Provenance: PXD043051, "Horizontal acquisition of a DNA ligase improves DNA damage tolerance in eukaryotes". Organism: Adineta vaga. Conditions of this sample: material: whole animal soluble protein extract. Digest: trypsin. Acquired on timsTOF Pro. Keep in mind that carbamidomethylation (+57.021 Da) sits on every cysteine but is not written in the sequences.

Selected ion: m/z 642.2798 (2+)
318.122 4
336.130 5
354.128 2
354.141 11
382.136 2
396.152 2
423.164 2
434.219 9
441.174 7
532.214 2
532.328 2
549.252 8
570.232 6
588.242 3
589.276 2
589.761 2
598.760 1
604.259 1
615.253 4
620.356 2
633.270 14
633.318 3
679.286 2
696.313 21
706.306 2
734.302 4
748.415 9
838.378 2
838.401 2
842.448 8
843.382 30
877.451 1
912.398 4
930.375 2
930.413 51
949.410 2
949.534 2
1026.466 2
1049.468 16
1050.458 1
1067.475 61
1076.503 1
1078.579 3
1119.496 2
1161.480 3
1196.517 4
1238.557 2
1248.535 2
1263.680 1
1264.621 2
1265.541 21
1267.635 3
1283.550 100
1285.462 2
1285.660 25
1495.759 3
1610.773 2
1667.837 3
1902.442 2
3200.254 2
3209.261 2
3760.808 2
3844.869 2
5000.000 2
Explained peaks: y3+ at 434.219, y5+ at 696.313, y6+ at 843.382, y7+ at 930.413, y8+ at 1067.475, y9+ at 1196.517, y9++ at 598.760, b3+ at 354.141, b4+ at 441.174, b5+ at 588.242, b8+ at 949.410, y2-NH3+ at 318.122, y4-NH3+ at 532.214, y5-NH3+ at 679.286, y7-H2O+ at 912.398, y8-H2O+ at 1049.468, y8-NH3+ at 1050.458, y9-H2O++ at 589.761, b3-H2O+ at 336.130, b4-H2O+ at 423.164, b5-H2O+ at 570.232, p-H2O++ at 633.270, p+ at 1283.550
Best hit: SEHSFFDVCR
ID confidence: 99%
Modified residues: only the fixed ones
Formula: C55H78N16O18S
Error: +3.9 ppm
Matched intensity: 71%
Cleavages seen: 7 of 9
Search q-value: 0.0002
Precursor neutral mass: 1282.545 Da
Residues whose order the peaks leave open: F6-D7, C9-R10